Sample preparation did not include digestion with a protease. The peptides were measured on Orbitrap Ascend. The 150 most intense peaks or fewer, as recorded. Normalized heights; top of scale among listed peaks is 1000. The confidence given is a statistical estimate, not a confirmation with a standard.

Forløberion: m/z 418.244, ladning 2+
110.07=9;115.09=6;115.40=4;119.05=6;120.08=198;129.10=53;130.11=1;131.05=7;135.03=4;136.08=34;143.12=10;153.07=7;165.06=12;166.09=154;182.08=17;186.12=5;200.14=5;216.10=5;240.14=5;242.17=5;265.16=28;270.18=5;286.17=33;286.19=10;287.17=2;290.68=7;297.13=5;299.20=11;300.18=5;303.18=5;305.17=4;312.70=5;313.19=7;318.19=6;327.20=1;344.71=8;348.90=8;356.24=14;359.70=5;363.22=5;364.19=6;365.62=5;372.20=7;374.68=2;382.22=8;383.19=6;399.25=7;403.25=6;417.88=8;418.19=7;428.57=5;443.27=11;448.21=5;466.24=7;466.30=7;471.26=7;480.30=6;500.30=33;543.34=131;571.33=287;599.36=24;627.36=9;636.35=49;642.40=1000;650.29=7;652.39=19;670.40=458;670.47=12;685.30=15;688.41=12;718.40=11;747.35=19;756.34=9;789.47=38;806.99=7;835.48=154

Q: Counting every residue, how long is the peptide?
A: 8 amino acid residues.

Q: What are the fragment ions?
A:
166.09  y_1 +F
265.16  y_2 +V
636.35  y_6
200.14  b_2 +AK
356.24  b_3 +R
443.27  b_4 +S
500.30  b_5 +G
571.33  b_6 +A
286.17  b_6²⁺
670.40  b_7 +V
652.39  b_7-H2O
543.34  a_6
642.40  a_7
835.48  parent
216.10  internal SGA
372.20  internal RSGA
120.08  immonium F

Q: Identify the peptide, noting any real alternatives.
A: {"AKRSGAVF": 0.99}

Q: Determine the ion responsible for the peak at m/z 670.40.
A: Assignment for m/z 670.40: b_7, i.e. the first 7 residues (AKRSGAV), charge 1+.

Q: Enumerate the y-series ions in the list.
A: y1, y2 and y6.

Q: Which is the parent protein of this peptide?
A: UBX domain-containing protein 4 (UBXN4, Q92575), residues 15 to 22.